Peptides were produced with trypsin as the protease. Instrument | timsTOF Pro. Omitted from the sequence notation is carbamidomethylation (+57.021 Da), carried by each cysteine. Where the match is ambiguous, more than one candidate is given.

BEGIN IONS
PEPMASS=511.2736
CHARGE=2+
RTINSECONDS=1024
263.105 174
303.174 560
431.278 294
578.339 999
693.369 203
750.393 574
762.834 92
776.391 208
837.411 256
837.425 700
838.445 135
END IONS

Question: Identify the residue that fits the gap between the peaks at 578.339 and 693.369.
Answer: The step is 115.030; aspartate (D) has residue mass 115.027 and matches it.

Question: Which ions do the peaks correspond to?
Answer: 303.174 [y2 +QR]; 431.278 [y3 +K]; 578.339 [y4 +F]; 693.369 [y5 +D]; 750.393 [y6 +G]; 837.425 [y7 +S]; 263.105 [internal-DF]

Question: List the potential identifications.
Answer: ALSGDFKQR
Reliability: confident
Not ruled out: nothing close